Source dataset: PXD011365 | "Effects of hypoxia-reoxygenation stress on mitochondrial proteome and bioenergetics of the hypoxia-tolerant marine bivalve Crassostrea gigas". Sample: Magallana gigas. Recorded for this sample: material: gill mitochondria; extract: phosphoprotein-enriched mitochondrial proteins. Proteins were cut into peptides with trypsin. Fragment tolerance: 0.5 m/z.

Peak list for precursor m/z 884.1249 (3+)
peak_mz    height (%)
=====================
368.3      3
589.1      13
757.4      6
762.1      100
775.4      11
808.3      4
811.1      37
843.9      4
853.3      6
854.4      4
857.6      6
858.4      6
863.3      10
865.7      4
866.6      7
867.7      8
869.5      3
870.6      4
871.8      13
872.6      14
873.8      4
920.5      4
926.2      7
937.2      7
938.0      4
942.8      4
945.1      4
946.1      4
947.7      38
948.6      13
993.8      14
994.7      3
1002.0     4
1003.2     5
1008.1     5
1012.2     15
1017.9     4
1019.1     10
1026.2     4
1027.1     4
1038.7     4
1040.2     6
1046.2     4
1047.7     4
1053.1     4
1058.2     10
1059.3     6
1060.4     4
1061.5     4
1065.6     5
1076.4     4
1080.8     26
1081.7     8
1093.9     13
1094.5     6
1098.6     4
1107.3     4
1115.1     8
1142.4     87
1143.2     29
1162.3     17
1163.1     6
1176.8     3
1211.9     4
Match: YGFPYEPTSVAFDPVQHLLAIGTK (prob. 0.90)
Modified residues: none
Elemental formula: C126H184N28O35
Calculated mass: 2649.3479 Da
Bonds covered: 6 of 23
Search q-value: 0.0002
Fragment matches: 368.3 b(3), 589.1 y(11) 2+, 757.4 b(6), 762.1 y(21) 3+, 811.1 y(22) 3+, 947.7 y(18) 2+, 1012.2 y(19) 2+, 1093.9 y(20) 2+, 1142.4 y(21) 2+, 1176.8 y(11)